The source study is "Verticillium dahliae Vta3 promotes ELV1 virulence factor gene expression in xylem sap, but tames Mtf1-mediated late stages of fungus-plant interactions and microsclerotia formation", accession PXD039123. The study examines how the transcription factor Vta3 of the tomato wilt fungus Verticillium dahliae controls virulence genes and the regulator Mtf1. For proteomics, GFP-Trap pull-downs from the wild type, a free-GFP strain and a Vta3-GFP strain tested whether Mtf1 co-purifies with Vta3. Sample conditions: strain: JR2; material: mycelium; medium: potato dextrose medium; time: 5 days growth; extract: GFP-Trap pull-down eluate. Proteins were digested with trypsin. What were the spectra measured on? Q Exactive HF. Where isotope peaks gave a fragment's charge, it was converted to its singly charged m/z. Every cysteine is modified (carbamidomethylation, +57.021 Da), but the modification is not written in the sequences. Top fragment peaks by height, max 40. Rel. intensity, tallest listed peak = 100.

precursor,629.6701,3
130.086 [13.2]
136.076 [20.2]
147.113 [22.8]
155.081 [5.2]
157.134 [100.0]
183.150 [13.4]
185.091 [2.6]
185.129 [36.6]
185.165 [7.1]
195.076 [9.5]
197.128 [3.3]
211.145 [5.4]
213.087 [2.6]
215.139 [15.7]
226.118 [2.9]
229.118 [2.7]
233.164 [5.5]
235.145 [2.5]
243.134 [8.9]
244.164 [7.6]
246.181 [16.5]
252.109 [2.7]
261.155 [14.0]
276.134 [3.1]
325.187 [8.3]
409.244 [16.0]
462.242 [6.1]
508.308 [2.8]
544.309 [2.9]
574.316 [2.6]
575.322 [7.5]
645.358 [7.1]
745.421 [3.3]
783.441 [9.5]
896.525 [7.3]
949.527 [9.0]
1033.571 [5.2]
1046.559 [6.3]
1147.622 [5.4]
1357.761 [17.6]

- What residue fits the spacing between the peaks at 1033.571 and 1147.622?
  The spacing comes out at 114.051. That corresponds to asparagine (N), residue mass 114.043.

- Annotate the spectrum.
  y1-NH3+ (130.09), imm. Y (136.08), y1+ (147.11), a2+ (157.13), int PI-CO (183.15), int DP-CO (185.09), b2+ (185.13), int PI (211.15), int DP (213.09), int LE-CO (215.14), int LE (243.13), y2+ (246.18), int NH (252.11), int FQ (276.13), int PIN (325.19), y3+ (409.24), y4+ (508.31), y9++ (574.32), y6+ (783.44), y7+ (896.53), y8+ (1033.57), y9+ (1147.62), y11+ (1357.76)

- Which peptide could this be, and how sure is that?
  ALETDPINHLFQVYVK (near certain)

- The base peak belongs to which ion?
  It is a2+ at m/z 157.134: the first 2 residues (AL), charge 1+, minus CO.

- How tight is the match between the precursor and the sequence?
  We calculate m/z 629.6719, so the error is -2.8 ppm.